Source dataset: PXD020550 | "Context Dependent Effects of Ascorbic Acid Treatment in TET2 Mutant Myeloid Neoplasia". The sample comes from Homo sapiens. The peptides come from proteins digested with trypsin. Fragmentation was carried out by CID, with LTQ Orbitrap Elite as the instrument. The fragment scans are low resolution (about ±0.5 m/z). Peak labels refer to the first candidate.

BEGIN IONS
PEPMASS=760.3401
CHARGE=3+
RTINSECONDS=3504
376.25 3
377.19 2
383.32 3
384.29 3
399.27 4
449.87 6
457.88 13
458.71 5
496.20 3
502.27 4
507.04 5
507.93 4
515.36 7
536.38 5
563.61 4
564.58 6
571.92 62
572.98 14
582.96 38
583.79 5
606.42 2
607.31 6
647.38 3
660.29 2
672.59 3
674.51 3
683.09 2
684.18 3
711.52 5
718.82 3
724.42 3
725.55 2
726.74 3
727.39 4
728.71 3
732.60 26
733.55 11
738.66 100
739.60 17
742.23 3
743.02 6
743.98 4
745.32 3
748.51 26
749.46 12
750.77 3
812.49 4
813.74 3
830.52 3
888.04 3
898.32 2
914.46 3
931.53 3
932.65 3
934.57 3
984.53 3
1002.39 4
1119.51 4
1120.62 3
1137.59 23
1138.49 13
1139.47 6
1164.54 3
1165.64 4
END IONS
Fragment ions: 383.32 -> y3, 898.32 -> y7, 830.52 -> b8, 931.53 -> b9, 1002.39 -> b10, 914.46 -> b9-NH3
Peptide: EGRPFSGVTAC[Trioxidation]LDFC[Carbamidomethyl]AHAHR [0.40]
Observed mass: 2277.998 Da